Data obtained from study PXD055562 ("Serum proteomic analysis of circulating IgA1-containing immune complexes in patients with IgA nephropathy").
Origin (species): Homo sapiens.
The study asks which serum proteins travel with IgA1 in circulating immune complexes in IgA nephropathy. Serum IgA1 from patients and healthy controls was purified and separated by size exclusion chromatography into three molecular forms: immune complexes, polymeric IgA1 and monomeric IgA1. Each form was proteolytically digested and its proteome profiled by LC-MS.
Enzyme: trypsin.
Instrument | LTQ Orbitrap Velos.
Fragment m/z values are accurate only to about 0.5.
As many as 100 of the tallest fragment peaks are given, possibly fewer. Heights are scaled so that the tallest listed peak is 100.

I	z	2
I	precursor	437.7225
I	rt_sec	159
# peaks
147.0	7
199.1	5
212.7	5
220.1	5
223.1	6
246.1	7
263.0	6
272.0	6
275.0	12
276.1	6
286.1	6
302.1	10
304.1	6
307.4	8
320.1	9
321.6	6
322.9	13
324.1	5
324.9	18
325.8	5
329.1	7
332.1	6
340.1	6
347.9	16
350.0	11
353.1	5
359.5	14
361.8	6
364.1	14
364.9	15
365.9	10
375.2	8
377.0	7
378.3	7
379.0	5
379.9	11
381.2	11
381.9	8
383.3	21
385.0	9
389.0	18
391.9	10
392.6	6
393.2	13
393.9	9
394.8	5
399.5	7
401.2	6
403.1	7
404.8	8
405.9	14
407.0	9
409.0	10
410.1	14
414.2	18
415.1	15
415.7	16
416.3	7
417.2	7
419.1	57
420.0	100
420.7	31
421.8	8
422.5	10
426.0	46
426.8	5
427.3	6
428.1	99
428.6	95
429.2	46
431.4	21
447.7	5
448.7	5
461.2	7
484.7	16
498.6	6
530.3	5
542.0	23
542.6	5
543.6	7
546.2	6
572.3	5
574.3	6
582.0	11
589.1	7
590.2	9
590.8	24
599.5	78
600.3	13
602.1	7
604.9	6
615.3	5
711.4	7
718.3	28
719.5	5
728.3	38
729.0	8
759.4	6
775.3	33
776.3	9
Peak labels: {"147.0": "y1", "275.0": "y2", "286.1": "b3", "414.2": "b4", "428.6": "prec-H2O²⁺", "461.2": "y3", "711.4": "b6-NH3", "718.3": "y5", "728.3": "b6", "775.3": "y6", "776.3": "y6 isotope"}
Top hit: VGEQWQK
Confidence in the match: 95%
Monoisotopic mass: 873.4345 Da
Intensity explained: 18%
Backbone bonds with an ion: 6 of 6
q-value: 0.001
Taxon: Homo sapiens
Residues whose order the peaks leave open: none